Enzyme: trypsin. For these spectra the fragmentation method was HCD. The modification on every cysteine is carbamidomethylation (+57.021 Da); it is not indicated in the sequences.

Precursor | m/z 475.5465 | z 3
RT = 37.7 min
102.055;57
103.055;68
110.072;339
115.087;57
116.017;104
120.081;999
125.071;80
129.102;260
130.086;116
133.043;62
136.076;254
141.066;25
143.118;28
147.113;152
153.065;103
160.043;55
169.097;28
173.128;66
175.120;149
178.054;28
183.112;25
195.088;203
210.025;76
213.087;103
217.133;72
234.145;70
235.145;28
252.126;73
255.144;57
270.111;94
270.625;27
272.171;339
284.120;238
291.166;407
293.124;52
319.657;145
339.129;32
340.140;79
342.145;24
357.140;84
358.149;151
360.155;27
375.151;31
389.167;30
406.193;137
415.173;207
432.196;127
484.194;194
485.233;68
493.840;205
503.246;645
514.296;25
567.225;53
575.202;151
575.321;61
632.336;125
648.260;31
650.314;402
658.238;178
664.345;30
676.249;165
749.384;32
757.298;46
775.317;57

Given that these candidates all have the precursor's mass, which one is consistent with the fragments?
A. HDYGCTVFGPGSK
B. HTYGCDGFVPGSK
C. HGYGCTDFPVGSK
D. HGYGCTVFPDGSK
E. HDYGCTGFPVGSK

D. Series b and y, matched ions: 3 for A, 3 for B, 9 for C, 14 for D and 3 for E.

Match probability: 99%
Ions assigned: 110.07 (Imm-H); 120.08 (Imm-F); 129.10 (y(1)-H2O+); 130.09 (y(1)-NH3+); 133.04 (Imm-C(cam)); 136.08 (Imm-Y); 147.11 (y(1)+); 195.09 (b(2)+); 213.09 (int PD); 234.15 (y(2)+); 235.15 (y(2)+ M+1); 252.13 (y(5)++); 291.17 (y(3)+); 340.14 (b(3)-H2O+); 357.14 (int PDGS); 358.15 (b(3)+); 360.16 (int FPD); 389.17 (y(4)-NH3+); 406.19 (y(4)+); 415.17 (b(4)+); 485.23 (y(5)-H2O+); 503.25 (y(5)+); 575.20 (b(5)+); 648.26 (a(6)+); 650.31 (y(6)+); 658.24 (b(6)-H2O+); 676.25 (b(6)+); 749.38 (y(7)+); 775.32 (b(7)+)